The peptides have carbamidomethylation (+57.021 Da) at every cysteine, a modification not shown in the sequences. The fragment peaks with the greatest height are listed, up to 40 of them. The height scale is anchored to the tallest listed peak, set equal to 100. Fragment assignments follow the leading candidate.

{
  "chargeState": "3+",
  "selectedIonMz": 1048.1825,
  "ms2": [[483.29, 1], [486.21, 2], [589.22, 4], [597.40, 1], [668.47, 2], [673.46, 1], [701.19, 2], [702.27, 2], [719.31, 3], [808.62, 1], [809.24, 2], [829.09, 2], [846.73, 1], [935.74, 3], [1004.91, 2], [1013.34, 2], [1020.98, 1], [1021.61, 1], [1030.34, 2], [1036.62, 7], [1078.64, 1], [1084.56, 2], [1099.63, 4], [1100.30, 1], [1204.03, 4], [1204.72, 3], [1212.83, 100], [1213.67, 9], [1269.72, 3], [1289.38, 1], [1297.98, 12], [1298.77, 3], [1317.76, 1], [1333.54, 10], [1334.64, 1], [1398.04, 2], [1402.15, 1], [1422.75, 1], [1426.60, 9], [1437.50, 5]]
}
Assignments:
589.22,b6-17
701.19,b7-18
719.31,b7
829.09,y16^2
935.74,y18^2
1030.34,b19^2
1099.63,y21^2
1212.83,y23^2
1297.98,y25^2
1333.54,y26^2
1426.60,y28^2
Suggested sequence: QYGEAGLPENTINVYTNGHAGQSLAAYAPK(+8)
Estimated probability: 0.90
Mods: a heavy SILAC label on K30; Error: +0.3 ppm; Share of listed intensity explained: 70%; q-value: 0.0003; Source protein: Glutamate synthase, large subunit (gltB, A0A0H3KEH4); Position in protein: 1250-1279; Species: Staphylococcus aureus; Order not fixed by the main ion series: Q1-Y2, G3-E4, G6-L7, P8-E9, N10-I12, N13-V14, Y15-H19, A20-K30

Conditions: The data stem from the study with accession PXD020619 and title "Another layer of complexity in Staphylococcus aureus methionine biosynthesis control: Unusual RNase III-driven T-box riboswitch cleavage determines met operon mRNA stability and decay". Source organism: Staphylococcus aureus subsp. aureus str. Newman. Conditions of this sample: strain: Newman; material: cells; medium: chemically defined medium without methionine; treatment: methionine addition after methionine deprivation; dose: 10 mM methionine. The peptides come from proteins digested with trypsin. Fragment masses are of low resolution, good to about 0.5 m/z.